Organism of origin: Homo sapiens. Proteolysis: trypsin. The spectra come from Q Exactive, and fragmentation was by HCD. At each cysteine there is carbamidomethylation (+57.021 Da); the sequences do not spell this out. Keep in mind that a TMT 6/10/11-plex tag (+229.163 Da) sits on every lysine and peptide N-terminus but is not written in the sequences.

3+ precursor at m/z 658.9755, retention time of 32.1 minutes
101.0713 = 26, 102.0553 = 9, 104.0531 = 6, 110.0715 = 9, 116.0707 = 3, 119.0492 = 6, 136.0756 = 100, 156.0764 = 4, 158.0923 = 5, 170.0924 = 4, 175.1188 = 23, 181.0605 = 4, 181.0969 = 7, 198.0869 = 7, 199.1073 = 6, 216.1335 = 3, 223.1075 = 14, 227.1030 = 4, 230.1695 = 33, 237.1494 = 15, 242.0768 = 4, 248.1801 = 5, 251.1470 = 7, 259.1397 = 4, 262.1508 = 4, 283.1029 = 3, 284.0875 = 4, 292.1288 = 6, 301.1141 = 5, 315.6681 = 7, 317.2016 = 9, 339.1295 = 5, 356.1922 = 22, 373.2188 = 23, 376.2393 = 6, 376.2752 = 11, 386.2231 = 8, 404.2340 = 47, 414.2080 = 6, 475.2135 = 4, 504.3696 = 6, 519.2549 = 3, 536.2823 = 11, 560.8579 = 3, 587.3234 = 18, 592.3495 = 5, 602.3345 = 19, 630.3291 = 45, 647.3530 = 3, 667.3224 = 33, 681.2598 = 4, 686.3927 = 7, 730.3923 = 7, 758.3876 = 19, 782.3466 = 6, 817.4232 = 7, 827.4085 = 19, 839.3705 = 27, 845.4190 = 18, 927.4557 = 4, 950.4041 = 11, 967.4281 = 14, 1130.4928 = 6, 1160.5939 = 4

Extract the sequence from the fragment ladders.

The precursor ion at m/z 658.9755 carries charge 3+, so its neutral mass is 1973.905 Da.

Start at 19.018 (water plus a proton) and follow the y series from the C-terminus:
y1 175.1188: +156.1010 = R
y3 373.2188: +198.1000 = perhaps P + T (order unknown)
y4 536.2823: +163.0635 = Y
y5 667.3224: +131.0401 = M
y6 782.3466: +115.0242 = D
y7 839.3705: +57.0239 = G
y8 967.4281: +128.0576 = Q
y9 1130.4928: +163.0647 = Y
End of the y ladder to MH+: 844.42 = a stretch that the mass alone does not identify

With a proton (1.007) as the starting point, the b ladder from the N-terminus reads:
b1 317.2016: +316.1943 = S with the terminal +229.16
b2 404.2340: +87.0324 = S
b4 630.3291: +226.0951 = perhaps E + P (order unknown)
b5 758.3876: +128.0585 = Q
b6 845.4190: +87.0314 = S

Partial sequence: SS{226.0951}QSYQGDMY{198.1000}R.

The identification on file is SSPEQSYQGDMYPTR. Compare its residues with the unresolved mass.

Gap 226.0951 -> PE (226.095)
Gap 198.1000 -> PT (198.100)
Peptide mass: 1973.899 Da (calculated).

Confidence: 99%
Identified fragments: 175.1188 = y_1, 373.2188 = y_3, 536.2823 = y_4, 667.3224 = y_5, 782.3466 = y_6, 839.3705 = y_7, 967.4281 = y_8, 1130.4928 = y_9, 317.2016 = b_1, 404.2340 = b_2, 630.3291 = b_4, 758.3876 = b_5, 845.4190 = b_6, 158.0923 = y_1-NH3, 259.1397 = y_2-NH3, 356.1922 = y_3-NH3, 519.2549 = y_4-NH3, 950.4041 = y_8-NH3, 475.2135 = y_8-H2O++, 386.2231 = b_2-H2O, 827.4085 = b_6-H2O, 376.2393 = a_2, 602.3345 = a_4, 730.3923 = a_5, 817.4232 = a_6, 181.0969 = internal PT-H2O, 199.1073 = internal PT, 227.1030 = internal PE, 292.1288 = internal YQ, 301.1141 = internal QGD, 101.0713 = imm(Q), 102.0553 = imm(E), 104.0531 = imm(M), 136.0756 = imm(Y), 230.1695 = tag ion